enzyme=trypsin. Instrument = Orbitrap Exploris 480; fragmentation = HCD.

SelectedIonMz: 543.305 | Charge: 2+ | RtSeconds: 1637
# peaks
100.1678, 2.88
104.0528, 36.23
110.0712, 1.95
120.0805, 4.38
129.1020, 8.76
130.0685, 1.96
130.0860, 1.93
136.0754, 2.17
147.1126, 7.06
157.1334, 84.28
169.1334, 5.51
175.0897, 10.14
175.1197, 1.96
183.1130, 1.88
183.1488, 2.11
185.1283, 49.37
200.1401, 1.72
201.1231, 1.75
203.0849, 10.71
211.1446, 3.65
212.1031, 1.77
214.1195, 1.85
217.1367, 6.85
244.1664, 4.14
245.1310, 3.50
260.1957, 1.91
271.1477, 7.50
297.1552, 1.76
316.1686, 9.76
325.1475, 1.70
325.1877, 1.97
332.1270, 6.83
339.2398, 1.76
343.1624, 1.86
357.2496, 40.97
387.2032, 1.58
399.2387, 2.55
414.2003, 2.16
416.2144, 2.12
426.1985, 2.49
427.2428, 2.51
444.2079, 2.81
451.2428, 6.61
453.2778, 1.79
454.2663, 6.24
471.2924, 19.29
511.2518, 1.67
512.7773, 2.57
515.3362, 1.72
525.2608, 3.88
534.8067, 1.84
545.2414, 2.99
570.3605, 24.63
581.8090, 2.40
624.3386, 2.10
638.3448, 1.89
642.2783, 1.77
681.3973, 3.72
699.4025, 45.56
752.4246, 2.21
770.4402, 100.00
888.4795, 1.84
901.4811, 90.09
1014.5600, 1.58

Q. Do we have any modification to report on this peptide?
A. No modifications to list.

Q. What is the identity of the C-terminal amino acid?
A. Lysine (K)

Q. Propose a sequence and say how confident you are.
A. ALMAEVNPLK
Certainty: near certain, 99%

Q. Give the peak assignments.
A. 104.0528 [immonium M], 129.1020 [y1-H2O], 130.0860 [y1-NH3], 147.1126 [y1], 157.1334 [a2], 175.0897 [internal-MA-CO], 183.1488 [internal-PL-CO], 185.1283 [b2], 203.0849 [internal-MA], 211.1446 [internal-PL], 212.1031 [internal-NP], 214.1195 [internal-VN], 217.1367 [internal-LM-CO], 245.1310 [internal-LM], 260.1957 [y2], 316.1686 [b3], 325.1475 [internal-EVN-H2O], 325.1877 [internal-NPL], 332.1270 [internal-MAE], 339.2398 [y3-H2O], 343.1624 [internal-EVN], 357.2496 [y3], 387.2032 [b4], 414.2003 [internal-AEVN], 451.2428 [y8²⁺], 453.2778 [y4-H2O], 454.2663 [y4-NH3], 471.2924 [y4], 570.3605 [y5], 681.3973 [y6-H2O], 699.4025 [y6], 752.4246 [y7-H2O], 770.4402 [y7], 901.4811 [y8], 1014.5600 [y9]

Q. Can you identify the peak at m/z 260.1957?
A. Peak m/z 260.1957 -> y2: the last 2 residues (LK), charge 1+.

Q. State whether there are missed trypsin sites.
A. None present.

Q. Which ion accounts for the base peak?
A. Peak at m/z 770.4402, assigned y7: the last 7 residues (AEVNPLK), charge 1+.

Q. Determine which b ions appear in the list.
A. b2, b3 and b4.